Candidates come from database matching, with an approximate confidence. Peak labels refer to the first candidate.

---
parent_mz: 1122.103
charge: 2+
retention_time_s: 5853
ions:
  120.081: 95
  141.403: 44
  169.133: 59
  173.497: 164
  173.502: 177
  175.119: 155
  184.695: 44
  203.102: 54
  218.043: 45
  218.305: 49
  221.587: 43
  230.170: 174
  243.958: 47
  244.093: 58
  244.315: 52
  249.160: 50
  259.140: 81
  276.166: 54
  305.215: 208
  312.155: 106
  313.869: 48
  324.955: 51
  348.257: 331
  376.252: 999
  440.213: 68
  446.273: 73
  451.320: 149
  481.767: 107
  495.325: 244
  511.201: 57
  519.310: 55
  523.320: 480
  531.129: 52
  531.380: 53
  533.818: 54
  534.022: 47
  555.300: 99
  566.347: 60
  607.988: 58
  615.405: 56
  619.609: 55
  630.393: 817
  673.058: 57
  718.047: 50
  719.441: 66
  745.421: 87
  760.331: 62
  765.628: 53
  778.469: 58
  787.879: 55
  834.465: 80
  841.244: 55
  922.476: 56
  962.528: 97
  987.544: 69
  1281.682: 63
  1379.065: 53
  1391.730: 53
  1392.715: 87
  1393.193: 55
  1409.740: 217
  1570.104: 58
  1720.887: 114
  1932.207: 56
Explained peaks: 376.252 (b1) | 630.393 (y6) | 523.320 (b2) | 348.257 (a1) | 495.325 (a2) | 1409.740 (y12) | 305.215 (cleaved tag) | 175.119 (y1) | 1720.887 (y15) | 312.155 (PVD internal) | 962.528 (b6) | 120.081 (imm. F) | 745.421 (y7) | 1392.715 (y12-NH3) | 259.140 (y2-NH3) | 834.465 (b5) | 446.273 (y4) | 987.544 (y9) | 440.213 (PVDQ internal) | 719.441 (b4) | 1281.682 (y11) | 244.093 (DQ internal) | 276.166 (y2) | 1391.730 (y12-H2O)
Top candidate: [TMTpro]-AFPVDQFFLEDALAVTR
Estimated probability: 0.99
Modifications: a TMTpro tag on the N-terminus; Monoisotopic mass: 2242.1959 Da; Backbone bonds with an ion: 11 of 16; Taxon: Rattus norvegicus

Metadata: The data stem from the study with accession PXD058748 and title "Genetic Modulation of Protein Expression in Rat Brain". This one is from Rattus norvegicus. Conditions of this sample: material: whole brain. Enzyme: trypsin. Instrument: Orbitrap Fusion, HCD.